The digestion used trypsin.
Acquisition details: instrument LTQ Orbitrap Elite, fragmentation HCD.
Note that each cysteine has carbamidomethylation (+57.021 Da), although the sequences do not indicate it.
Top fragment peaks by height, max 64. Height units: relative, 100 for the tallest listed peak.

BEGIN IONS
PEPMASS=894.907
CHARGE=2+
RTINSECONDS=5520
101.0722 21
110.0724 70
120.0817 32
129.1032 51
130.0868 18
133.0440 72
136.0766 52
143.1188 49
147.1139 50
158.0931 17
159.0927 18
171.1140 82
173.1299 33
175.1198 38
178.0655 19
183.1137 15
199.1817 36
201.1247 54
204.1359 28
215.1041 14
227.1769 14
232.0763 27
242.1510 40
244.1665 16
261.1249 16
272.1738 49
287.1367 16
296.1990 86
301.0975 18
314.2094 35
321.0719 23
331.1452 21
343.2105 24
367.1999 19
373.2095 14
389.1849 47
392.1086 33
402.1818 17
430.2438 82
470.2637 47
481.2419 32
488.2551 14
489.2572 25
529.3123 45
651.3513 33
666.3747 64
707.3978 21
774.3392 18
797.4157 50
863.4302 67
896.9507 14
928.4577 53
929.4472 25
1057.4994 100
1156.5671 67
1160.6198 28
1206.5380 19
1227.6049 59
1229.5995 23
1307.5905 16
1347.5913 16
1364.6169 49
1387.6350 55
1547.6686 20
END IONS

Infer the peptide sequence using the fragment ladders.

The precursor has m/z 894.907 and charge 2+, which gives a neutral mass of 1787.799 Da.

y ladder, starting at 19.018 for water plus a proton, read from the C-terminus:
y1 175.1198: +156.1020 = R
y2 272.1738: +97.0540 = P
y3 343.2105: +71.0367 = A
y4 430.2438: +87.0333 = S
y5 529.3123: +99.0685 = V
y6 666.3747: +137.0624 = H
y7 797.4157: +131.0410 = M
y8 928.4577: +131.0420 = M
y9 1057.4994: +129.0417 = E
y10 1156.5671: +99.0677 = V
y11 1227.6049: +71.0378 = A
y12 1387.6350: +160.0301 = C(+57.02)
y13 1547.6686: +160.0336 = C(+57.02)
Mass difference, last y ion to MH+: 241.14 = a gap, perhaps L/I + Q

The b series is read from the N-terminus and starts from a proton (1.007):
b2 171.1140: +170.1067 = a gap, perhaps A + V, or G + L/I
b3 242.1510: +71.0370 = A
b4 402.1818: +160.0308 = C(+57.02)

Reading, N- to C-terminus: [170.1067 Da]ACCAVEMMHVSAPR (unresolved stretches are given as masses).

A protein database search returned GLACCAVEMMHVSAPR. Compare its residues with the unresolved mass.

170.1067 Da is GL, whose residues add up to 170.106.
Peptide mass: 1787.794 Da (calculated).

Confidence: high, 99%
Labelled peaks: {"175.1198": "y1", "272.1738": "y2", "343.2105": "y3", "430.2438": "y4", "529.3123": "y5", "666.3747": "y6", "797.4157": "y7", "928.4577": "y8", "1057.4994": "y9", "1156.5671": "y10", "1227.6049": "y11", "1387.6350": "y12", "1547.6686": "y13", "774.3392": "y13 2+", "171.1140": "b2", "242.1510": "b3", "402.1818": "b4", "158.0931": "y1-NH3", "143.1188": "a2", "232.0763": "int(AC)", "321.0719": "int(CC)", "331.1452": "int(CAV)", "392.1086": "int(ACC)", "110.0724": "imm H", "133.0440": "imm C(cam)"}